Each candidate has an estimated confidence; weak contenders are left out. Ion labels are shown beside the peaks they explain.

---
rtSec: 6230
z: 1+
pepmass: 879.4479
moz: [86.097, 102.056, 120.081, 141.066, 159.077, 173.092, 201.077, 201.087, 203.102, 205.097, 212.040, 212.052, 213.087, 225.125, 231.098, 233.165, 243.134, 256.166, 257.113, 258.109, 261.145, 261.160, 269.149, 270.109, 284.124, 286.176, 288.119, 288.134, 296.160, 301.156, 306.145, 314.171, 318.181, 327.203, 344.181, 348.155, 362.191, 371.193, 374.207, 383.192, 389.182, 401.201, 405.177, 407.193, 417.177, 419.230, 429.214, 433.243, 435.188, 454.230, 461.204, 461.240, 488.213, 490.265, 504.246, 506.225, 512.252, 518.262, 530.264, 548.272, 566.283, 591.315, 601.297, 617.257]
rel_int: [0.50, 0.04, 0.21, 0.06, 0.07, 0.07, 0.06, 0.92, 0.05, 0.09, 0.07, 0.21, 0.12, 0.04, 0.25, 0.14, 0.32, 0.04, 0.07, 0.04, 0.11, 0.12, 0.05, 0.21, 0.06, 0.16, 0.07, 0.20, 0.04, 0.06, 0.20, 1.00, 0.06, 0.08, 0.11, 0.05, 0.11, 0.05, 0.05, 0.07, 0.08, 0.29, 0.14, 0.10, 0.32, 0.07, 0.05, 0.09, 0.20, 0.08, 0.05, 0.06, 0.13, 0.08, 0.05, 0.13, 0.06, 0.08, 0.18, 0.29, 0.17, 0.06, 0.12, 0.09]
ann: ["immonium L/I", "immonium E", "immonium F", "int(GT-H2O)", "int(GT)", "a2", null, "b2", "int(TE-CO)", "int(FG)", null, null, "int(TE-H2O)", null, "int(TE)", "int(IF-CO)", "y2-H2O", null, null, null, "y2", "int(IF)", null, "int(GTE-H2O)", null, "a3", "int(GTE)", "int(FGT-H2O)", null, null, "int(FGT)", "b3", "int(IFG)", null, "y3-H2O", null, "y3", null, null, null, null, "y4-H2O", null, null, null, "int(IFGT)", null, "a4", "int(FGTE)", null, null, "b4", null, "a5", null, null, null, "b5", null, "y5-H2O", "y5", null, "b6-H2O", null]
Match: AEIFGTEL (0.98)
Modified residues: none
Elemental formula: C40H62N8O14
Monoisotopic mass: 878.4385 Da
Mass error: +2.4 ppm
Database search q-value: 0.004
Species: Homo sapiens

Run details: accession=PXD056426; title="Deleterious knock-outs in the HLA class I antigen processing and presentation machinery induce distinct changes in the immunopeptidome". The specimen is from Homo sapiens. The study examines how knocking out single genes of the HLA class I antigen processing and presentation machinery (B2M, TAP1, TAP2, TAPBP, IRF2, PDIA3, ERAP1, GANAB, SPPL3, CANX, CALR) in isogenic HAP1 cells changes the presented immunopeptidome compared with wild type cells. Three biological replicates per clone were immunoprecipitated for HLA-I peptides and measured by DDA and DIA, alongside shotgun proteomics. Sample conditions: strain: HAP1; material: cultured cells; extract: HLA class I immunopeptides (W6/32 immunoprecipitation). Enzyme: none (no digestion step). Peptides were fragmented with HCD and the spectra were recorded on Q Exactive HF.